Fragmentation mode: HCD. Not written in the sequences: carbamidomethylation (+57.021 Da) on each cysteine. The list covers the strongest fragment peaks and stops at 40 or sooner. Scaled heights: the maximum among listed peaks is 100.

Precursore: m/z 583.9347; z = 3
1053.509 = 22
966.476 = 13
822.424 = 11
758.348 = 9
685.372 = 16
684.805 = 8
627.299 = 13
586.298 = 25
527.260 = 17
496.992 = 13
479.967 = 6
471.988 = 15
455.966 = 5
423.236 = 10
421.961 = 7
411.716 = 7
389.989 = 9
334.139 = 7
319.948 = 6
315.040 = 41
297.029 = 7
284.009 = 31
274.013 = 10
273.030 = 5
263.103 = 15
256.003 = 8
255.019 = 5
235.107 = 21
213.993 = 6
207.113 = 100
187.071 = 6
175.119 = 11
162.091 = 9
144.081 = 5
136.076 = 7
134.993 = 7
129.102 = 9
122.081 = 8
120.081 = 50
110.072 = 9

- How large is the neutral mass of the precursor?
  1748.782 Da. Working: subtract the proton mass 1.00728 from the m/z, then multiply by 3.

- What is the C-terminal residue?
  Arginine, written R.

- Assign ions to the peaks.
  imm H (110.072), imm F (120.081), imm Y (136.076), y1+ (175.119), int DA (187.071), a2+ (207.113), b2+ (235.107), int FD (263.103), int FDA (334.139), y6++ (411.716), y3+ (423.236), y9++ (527.260), y4+ (586.298), y11++ (627.299), y12++ (684.805), y5+ (685.372), y13++ (758.348), y6+ (822.424), y8+ (966.476), y9+ (1053.509)

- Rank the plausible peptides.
  #1 SFFDAESGSHVYTFR	0.99

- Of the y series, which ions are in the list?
  y1, y3, y4, y5, y6, y8, y9, y11, y12 and y13.

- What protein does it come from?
  Ret finger protein-like 2 (RFPL2, O75678), residues 318 to 332; number of other genes with the same peptide: 1.

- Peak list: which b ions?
  b2.